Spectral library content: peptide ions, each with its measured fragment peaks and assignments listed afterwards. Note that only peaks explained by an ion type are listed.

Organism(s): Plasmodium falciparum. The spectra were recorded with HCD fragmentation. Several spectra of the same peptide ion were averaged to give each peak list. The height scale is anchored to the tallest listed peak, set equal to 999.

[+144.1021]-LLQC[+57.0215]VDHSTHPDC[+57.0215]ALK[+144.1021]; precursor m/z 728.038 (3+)
110.072 / 233 H immonium
145.108 / 174 intact tag
258.193 / 86 b1
291.215 / 512 y1
371.277 / 60 b2
373.118 / 56 int PDC[+57.0215]
404.300 / 220 y2
424.227 / 128 y6^2+
475.337 / 117 y3
483.750 / 155 y7-H2O^2+
492.757 / 61 y7^2+
499.336 / 214 b3
505.764 / 102 b7^2+
540.276 / 102 b8-H2O^2+
549.281 / 113 b8^2+
586.799 / 89 y9^2+
590.799 / 171 b9-H2O^2+
635.368 / 460 y4
646.320 / 119 y10-H2O^2+
655.326 / 228 y10^2+
722.036 / 87 precursor-H2O^3+
722.368 / 130 precursor-NH3^3+
750.394 / 156 y5
758.436 / 71 b5
774.376 / 68 b12^2+
842.388 / 88 y13^2+
847.448 / 999 y6
873.463 / 356 b6
897.908 / 72 y14-NH3^2+
962.961 / 101 y15^2+
984.509 / 74 y7
1010.516 / 63 b7
Assignment confidence: near certain, 99%

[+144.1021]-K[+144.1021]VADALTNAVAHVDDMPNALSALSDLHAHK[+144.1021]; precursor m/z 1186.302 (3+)
110.071 / 540 H immonium
145.108 / 153 intact tag
209.103 / 174 int AH
212.103 / 143 int PN
291.215 / 669 y1
428.275 / 809 y2
467.189 / 256 int HVDD
499.311 / 565 y3
516.376 / 173 b2
542.325 / 248 b8-H2O^2+
551.330 / 510 b8^2+
586.848 / 999 b9^2+
587.412 / 155 b3
636.375 / 571 y4
671.901 / 240 b11^2+
702.440 / 961 b4
740.430 / 397 b12^2+
749.454 / 515 y5
773.478 / 252 b5
789.965 / 254 b13^2+
847.479 / 291 b14^2+
886.561 / 260 b6
904.991 / 971 b15^2+
951.514 / 251 y7
970.510 / 326 b16^2+
1108.058 / 133 y19^2+
1172.689 / 182 b9
1180.300 / 135 precursor-H2O^3+
1222.668 / 181 y10
1271.759 / 196 b10
1342.795 / 242 b11
1617.886 / 153 y14
Assignment confidence: near certain, 99%

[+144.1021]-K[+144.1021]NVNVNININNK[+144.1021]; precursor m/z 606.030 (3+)
200.139 / 73 int NI-CO
228.134 / 63 int NI
291.214 / 83 y1
315.712 / 44 b3^2+
372.732 / 375 b4^2+
405.256 / 126 y2
422.267 / 286 b5^2+
470.777 / 38 b6-NH3^2+
479.288 / 999 b6^2+
502.271 / 46 y3-NH3
519.299 / 391 y3
535.830 / 256 b7^2+
584.338 / 120 b8-NH3^2+
592.851 / 346 b8^2+
600.354 / 259 precursor-NH3^3+
632.383 / 175 y4
649.393 / 49 b9^2+
729.400 / 69 y5-NH3
744.457 / 114 b4
746.424 / 377 y5
843.526 / 65 b5
859.507 / 121 y6
957.571 / 135 b6
973.551 / 98 y7
1070.656 / 45 b7
Assignment confidence: near certain, 99%